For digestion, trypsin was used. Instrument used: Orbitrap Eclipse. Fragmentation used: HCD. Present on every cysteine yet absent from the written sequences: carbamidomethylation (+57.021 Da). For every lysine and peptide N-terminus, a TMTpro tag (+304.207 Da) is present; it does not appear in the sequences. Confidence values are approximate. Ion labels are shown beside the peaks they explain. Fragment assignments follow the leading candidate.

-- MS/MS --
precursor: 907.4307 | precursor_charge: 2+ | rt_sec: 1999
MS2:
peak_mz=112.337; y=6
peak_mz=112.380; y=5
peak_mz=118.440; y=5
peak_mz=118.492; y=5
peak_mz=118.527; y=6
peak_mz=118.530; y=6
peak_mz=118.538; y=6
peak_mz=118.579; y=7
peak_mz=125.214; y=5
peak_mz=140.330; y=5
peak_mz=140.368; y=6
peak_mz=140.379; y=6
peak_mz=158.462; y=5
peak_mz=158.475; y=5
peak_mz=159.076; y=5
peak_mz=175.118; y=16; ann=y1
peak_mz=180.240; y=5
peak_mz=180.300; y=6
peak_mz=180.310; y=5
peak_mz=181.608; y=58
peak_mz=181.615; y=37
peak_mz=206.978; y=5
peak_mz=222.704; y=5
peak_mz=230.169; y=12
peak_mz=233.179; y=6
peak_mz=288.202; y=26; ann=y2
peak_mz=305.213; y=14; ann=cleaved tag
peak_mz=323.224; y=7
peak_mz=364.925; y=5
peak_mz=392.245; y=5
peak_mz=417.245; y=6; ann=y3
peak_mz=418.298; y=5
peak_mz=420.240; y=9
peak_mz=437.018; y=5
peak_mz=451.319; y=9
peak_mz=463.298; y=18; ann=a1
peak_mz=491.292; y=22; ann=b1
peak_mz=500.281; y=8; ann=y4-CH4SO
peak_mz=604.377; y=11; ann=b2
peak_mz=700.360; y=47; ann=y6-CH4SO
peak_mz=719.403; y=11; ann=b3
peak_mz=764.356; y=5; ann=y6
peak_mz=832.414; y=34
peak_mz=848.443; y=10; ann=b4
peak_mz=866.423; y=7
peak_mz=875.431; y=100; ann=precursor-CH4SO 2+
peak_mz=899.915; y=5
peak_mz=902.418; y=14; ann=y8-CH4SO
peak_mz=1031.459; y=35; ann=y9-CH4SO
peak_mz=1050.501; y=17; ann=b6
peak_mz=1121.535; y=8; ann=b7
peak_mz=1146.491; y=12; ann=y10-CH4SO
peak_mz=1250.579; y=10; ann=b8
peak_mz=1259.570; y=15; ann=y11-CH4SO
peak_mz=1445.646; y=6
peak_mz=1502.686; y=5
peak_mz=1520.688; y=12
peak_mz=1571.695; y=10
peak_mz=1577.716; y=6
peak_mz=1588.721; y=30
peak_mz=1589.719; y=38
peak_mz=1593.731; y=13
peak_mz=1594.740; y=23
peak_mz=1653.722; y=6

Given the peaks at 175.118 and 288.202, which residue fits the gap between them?
Here the gap is 113.084, a match for leucine or isoleucine (L/I) with its residue mass of 113.084.

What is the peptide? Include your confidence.
WLDESDAEM[Oxidation]ELR
Estimated probability: 99%

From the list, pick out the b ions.
b1, b2, b3, b4, b6, b7 and b8.

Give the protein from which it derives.
Very-long-chain (3R)-3-hydroxyacyl-CoA dehydratase 3 (HACD3, Q9P035), residues 110 to 121.

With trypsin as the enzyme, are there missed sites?
None present.